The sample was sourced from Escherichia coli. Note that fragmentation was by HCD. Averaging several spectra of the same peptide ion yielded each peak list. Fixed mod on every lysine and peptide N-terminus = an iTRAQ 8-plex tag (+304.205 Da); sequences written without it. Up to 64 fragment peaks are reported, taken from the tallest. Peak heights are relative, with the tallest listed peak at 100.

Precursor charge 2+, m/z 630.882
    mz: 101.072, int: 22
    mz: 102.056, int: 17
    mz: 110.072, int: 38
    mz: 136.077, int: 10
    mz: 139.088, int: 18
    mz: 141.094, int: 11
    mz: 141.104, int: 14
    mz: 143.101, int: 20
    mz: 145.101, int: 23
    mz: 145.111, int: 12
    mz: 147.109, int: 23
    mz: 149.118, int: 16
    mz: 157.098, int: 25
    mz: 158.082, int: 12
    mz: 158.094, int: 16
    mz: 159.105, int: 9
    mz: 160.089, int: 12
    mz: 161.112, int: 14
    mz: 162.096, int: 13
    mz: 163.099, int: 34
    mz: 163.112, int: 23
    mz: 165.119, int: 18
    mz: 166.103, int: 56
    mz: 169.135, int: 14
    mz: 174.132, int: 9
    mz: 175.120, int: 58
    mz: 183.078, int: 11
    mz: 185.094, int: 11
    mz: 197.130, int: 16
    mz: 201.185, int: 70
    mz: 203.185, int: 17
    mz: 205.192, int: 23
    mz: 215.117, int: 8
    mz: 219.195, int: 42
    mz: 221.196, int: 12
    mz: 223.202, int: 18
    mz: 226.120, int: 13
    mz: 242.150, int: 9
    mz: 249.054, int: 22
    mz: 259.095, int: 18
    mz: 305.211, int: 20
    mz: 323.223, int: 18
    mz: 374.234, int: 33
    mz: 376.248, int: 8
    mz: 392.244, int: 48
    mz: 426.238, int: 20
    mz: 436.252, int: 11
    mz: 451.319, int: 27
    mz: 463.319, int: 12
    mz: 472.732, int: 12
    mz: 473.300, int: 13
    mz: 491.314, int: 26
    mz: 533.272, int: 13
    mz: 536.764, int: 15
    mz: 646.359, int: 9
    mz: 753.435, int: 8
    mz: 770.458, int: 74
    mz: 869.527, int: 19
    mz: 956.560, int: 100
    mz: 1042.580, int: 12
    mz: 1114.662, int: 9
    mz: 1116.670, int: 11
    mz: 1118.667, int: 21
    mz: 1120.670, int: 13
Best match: SVPSLQIGR [secure, 99%]
Monoisotopic mass: 1259.7504 Da | Share of listed intensity explained: 24% | From protein: AsmA family protein YicH (yicH, P31433) | Location: 247-255 | Species: Escherichia coli
Ions assigned: 101.072 is imm. Q, 158.094 is y1-NH3, 175.120 is y1, 215.117 is y2-NH3, 305.211 is cleaved tag, 392.244 is b1, 426.238 is PSLQ internal, 463.319 is a2, 491.314 is b2, 753.435 is y7-NH3, 770.458 is y7, 869.527 is y8